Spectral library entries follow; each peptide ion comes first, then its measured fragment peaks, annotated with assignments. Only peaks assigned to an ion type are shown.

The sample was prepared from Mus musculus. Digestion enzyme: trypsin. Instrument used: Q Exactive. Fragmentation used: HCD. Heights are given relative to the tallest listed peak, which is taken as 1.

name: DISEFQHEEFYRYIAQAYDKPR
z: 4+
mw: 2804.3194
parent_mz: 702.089
mzs: [201.124, 217.082, 229.119, 272.172, 400.268, 515.298, 645.065, 645.312, 645.558, 678.361, 696.009, 749.395, 787.723, 845.939, 859.746, 910.460, 910.965, 964.948, 974.985, 1028.973, 1043.512]
intensities: [1.00, 0.09, 0.14, 0.07, 0.23, 0.13, 0.09, 0.14, 0.06, 0.12, 0.12, 0.11, 0.13, 0.06, 0.79, 0.05, 0.08, 0.08, 0.13, 0.07, 0.16]
assignment: ["a2", "int SE", "b2", "y2", "y3", "y4", "y20++++", "y20++++ isotope", "y20++++ 2nd isotope", "y5", "y16+++", "y6", "y18+++", "y13++", "y20+++", "y14++", "y14++ isotope", "b15++", "y15++", "b16++", "y16++"]
Chance of being right: 99%

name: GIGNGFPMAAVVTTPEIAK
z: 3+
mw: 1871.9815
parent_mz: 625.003
mzs: [129.102, 130.087, 143.118, 147.113, 171.113, 227.102, 331.234, 340.187, 371.175, 470.243, 557.331, 568.299, 658.378, 759.425, 828.379, 845.398, 858.495, 898.425, 899.415, 916.432, 957.571, 1015.509]
intensities: [0.23, 0.15, 0.44, 0.21, 0.13, 0.13, 0.13, 0.12, 0.13, 0.12, 0.56, 0.09, 0.37, 1.00, 0.12, 0.18, 0.75, 0.17, 0.21, 0.26, 0.11, 0.11]
assignment: ["y1-H2O", "y1-NH3", "a2", "y1", "b2", "int PE", "y3", "int PEI", "int PMAA", "int PMAAV", "y5", "y17+++", "y6", "y7", "b9-NH3", "b9", "y8", "b10-H2O", "b10-NH3", "b10", "y9", "b11"]
Chance of being right: 99%

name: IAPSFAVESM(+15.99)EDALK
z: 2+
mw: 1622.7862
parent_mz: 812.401
mzs: [120.081, 130.087, 147.113, 157.098, 157.134, 167.082, 185.093, 185.129, 260.198, 314.150, 331.234, 332.161, 403.198, 446.263, 502.267, 631.310, 688.342, 711.337, 720.341, 722.338, 745.372, 755.861, 809.372, 874.417, 920.403, 938.415, 973.486, 1037.484, 1044.522, 1108.521, 1191.591, 1255.589, 1278.621, 1342.624, 1375.677, 1439.678]
intensities: [0.12, 0.05, 0.11, 0.13, 0.10, 0.10, 0.26, 0.09, 0.05, 0.23, 0.09, 0.18, 0.40, 0.06, 0.16, 0.08, 0.20, 0.10, 1.00, 0.06, 0.08, 0.12, 0.30, 0.13, 0.06, 0.53, 0.13, 0.42, 0.12, 0.37, 0.08, 0.21, 0.05, 0.18, 0.06, 0.13]
assignment: ["F immonium", "y1-NH3", "y1", "int PS-CO", "a2", "int PS-H2O", "int PS", "b2", "y2", "int PSF-H2O", "y3", "int PSF", "int APSF", "y4", "int PSFAV", "int PSFAVE", "y13-CH4SO++", "y13-H2O++", "y13++", "y6", "y7-CH4SO", "y14++", "y7", "y8-CH4SO", "y8-H2O", "y8", "y9-CH4SO", "y9", "y10-CH4SO", "y10", "y11-CH4SO", "y11", "y12-CH4SO", "y12", "y13-CH4SO", "y13"]
Chance of being right: 99%

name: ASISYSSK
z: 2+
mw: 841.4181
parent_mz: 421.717
mzs: [84.082, 86.097, 129.103, 130.087, 131.082, 136.076, 147.113, 159.077, 234.146, 254.151, 321.178, 484.240, 571.274, 684.359]
intensities: [0.22, 1.00, 0.23, 0.12, 0.27, 0.07, 0.23, 0.22, 0.11, 0.07, 0.17, 0.10, 0.33, 0.06]
assignment: ["K-NH3 immonium", "L/I immonium", "y1-H2O", "y1-NH3", "a2", "Y immonium", "y1", "b2", "y2", "b3-H2O", "y3", "y4", "y5", "y6"]
Chance of being right: 99%